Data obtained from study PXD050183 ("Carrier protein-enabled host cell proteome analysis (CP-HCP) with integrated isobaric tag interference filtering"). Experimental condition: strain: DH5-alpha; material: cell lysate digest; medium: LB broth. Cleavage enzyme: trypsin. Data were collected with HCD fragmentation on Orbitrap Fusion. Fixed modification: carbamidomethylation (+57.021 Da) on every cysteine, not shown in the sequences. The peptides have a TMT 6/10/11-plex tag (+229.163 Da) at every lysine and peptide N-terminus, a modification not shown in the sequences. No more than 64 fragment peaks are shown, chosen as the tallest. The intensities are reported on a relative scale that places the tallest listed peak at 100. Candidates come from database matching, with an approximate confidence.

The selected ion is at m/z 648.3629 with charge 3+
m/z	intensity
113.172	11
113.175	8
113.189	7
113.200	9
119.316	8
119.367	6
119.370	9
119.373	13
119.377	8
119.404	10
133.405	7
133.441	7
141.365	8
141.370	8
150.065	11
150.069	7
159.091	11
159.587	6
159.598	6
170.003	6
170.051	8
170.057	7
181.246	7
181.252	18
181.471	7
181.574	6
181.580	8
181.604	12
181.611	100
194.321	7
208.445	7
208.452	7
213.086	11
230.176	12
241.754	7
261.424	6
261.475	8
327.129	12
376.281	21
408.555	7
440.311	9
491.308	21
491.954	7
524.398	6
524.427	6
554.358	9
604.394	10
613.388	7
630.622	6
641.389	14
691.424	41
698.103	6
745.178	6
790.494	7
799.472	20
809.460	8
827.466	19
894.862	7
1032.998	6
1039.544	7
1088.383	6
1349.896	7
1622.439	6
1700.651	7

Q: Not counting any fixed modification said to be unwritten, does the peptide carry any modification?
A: Nope.

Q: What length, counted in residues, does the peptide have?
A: Residues: 13.

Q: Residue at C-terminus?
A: Residue: lysine (K).

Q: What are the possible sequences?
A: PLNSWPDNVSLDK
Assignment confidence: firm
Lower-ranked matches: none

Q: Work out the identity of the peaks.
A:
691.424  y4
491.308  y2
376.281  y1
799.472  a5
827.466  b5
641.389  b4
159.091  W immonium
604.394  y3
554.358  b3
440.311  b2
809.460  b5-18
790.494  y5
1039.544  b7